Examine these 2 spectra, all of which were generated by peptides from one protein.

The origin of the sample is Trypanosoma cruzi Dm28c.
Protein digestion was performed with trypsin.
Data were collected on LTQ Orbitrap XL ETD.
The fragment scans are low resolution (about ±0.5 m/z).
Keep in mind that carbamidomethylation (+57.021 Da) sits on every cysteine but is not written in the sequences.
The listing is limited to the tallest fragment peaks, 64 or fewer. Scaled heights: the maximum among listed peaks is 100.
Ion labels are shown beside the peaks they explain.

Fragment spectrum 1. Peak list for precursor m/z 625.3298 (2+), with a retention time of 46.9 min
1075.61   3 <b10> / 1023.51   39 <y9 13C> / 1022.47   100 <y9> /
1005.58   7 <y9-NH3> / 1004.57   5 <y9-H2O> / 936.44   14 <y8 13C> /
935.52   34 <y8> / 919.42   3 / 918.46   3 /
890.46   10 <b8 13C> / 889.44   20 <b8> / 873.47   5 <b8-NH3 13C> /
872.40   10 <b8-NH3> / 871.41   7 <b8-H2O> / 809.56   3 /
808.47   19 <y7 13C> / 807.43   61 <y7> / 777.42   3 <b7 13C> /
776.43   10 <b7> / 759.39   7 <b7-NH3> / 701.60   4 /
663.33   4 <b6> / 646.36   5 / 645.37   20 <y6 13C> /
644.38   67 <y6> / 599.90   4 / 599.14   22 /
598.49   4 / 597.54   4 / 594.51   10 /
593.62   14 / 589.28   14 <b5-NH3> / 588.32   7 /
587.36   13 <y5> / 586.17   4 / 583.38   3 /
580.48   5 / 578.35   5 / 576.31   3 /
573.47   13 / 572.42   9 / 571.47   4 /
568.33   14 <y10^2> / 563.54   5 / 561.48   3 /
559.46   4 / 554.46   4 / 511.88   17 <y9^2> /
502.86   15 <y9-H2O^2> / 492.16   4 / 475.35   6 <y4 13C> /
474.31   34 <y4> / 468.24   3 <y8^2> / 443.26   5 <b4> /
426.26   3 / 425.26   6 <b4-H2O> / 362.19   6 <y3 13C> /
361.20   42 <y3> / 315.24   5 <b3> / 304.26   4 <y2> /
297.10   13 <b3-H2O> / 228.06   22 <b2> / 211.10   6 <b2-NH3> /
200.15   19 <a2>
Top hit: NLSQYGLIGER, confident, 99%

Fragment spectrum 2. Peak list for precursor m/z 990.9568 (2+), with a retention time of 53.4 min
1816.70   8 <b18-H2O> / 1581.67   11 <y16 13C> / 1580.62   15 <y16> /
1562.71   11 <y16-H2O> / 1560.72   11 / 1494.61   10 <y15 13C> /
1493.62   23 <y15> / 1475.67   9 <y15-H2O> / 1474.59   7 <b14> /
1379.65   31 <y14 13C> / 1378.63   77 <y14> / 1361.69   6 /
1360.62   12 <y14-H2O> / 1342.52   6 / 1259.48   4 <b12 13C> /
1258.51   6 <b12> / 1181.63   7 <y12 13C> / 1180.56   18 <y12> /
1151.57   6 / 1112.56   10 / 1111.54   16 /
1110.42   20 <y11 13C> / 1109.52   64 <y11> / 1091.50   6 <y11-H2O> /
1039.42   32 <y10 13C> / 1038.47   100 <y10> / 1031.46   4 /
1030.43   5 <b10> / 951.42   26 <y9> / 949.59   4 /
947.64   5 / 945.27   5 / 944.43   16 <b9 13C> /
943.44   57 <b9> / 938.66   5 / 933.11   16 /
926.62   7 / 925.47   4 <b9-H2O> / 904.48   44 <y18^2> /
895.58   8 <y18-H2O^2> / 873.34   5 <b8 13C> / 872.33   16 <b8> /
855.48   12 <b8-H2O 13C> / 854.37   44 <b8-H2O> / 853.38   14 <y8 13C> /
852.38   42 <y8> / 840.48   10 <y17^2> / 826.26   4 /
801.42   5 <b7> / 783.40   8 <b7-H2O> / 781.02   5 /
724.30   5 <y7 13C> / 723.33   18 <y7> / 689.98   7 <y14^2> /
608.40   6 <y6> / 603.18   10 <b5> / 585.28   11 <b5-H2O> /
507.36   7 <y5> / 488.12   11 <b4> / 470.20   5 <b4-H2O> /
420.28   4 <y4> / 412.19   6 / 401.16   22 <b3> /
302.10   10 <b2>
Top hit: [Acetyl]-MQVSDPTAASVEDTSSSVK, confident, 99%

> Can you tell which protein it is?
RRM domain-containing protein (TCDM_01744, V5BNU6).

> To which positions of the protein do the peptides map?
MQVSDPTAASVEDTSSSVK (1-19), NLSQYGLIGER (269-279).

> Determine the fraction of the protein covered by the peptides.
They cover 10% of the protein, 30 of its 307 residues.